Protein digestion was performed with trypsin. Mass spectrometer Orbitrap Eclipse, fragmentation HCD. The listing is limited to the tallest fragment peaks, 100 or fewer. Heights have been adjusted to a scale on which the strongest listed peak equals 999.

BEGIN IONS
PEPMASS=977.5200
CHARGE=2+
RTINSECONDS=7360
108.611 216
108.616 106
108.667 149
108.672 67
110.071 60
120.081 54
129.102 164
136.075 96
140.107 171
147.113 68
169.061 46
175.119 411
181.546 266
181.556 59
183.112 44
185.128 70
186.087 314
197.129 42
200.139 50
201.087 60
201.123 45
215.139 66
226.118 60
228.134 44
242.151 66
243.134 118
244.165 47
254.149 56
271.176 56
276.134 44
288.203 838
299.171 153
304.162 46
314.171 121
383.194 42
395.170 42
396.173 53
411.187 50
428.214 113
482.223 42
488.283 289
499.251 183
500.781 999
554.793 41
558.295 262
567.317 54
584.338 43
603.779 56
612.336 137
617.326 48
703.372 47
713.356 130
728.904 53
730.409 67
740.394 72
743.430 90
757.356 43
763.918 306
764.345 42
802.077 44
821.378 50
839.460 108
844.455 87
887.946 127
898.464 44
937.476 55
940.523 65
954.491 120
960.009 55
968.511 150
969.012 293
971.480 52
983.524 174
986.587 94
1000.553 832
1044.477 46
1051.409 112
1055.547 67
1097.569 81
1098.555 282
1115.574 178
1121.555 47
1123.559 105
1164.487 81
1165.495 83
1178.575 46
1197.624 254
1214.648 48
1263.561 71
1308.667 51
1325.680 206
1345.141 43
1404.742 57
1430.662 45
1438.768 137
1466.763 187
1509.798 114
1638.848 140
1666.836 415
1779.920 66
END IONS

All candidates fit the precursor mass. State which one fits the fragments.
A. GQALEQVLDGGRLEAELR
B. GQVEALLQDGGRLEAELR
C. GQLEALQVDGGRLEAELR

The answer is C. b and y ions matched to peaks: 16 for A, 15 for B and 22 for C.

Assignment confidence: high
Assigned peaks:
* 169.061 = b2-NH3+
* 175.119 = y1+
* 185.128 = internal AL
* 186.087 = b2+
* 200.139 = internal QV-CO
* 201.087 = internal EA
* 215.139 = internal LE-CO
* 228.134 = internal QV
* 242.151 = internal QL
* 243.134 = internal LE
* 271.176 = a3+
* 288.203 = y2+
* 299.171 = b3+
* 314.171 = internal LEA
* 411.187 = b4-NH3+
* 428.214 = b4+
* 482.223 = b5-NH3+
* 488.283 = y4+
* 499.251 = b5+
* 500.781 = y9++
* 558.295 = y10++
* 584.338 = a6+
* 612.336 = b6+
* 617.326 = y5+
* 730.409 = y6+
* 740.394 = b7+
* 763.918 = y14++
* 839.460 = b8+
* 954.491 = b9+
* 968.511 = precursor-H2O++
* 969.012 = precursor-NH3++
* 983.524 = y9-NH3+
* 1000.553 = y9+
* 1097.569 = y10-H2O+
* 1098.555 = y10-NH3+
* 1115.574 = y10+
* 1197.624 = y11-NH3+
* 1214.648 = y11+
* 1325.680 = y12-NH3+
* 1438.768 = y13-NH3+
* 1466.763 = b14+
* 1509.798 = y14-NH3+
* 1638.848 = y15-NH3+
* 1666.836 = b16+
* 1779.920 = b17+